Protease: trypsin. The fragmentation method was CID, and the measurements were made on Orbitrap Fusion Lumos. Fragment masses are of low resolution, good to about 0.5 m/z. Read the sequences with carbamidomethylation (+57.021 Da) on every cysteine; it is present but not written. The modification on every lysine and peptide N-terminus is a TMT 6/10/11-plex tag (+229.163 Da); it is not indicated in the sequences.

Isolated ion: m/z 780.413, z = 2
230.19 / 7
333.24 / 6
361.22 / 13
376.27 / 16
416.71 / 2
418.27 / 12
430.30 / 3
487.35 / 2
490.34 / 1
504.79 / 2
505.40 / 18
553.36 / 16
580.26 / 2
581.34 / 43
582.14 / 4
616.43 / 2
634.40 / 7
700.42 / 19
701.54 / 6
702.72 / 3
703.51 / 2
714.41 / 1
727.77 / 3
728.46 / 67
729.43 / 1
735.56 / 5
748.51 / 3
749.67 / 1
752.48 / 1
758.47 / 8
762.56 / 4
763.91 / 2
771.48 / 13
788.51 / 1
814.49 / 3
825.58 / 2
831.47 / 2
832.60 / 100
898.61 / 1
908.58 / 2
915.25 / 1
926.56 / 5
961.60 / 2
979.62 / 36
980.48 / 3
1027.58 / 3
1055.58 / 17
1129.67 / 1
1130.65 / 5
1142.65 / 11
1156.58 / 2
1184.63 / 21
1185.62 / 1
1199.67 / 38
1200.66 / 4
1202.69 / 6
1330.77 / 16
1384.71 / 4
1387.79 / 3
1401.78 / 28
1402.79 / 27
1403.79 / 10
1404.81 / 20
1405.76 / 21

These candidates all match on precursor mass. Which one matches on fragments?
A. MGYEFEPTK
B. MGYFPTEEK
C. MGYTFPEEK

Candidate B: MGYFPTEEK. The number of matched b and y ions is 10 for A, 18 for B and 13 for C.

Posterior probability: 99%
Labelled peaks:
y1 376.27
y2 505.40
y3 634.40
y4 735.56
y5 832.60
y6 979.62
y7 1142.65
y8 1199.67
b1 361.22
b2 418.27
b3 581.34
b4 728.46
b5 825.58
b6 926.56
b7 1055.58
b8 1184.63
y2-18 487.35
y5-18 814.49
y6-18 961.60
a1 333.24
a3 553.36
a4 700.42
a7 1027.58
precursor-18(2+) 771.48
b3+i 582.14
b4+i 729.43
y6+i 980.48
b8+i 1185.62
y8+i 1200.66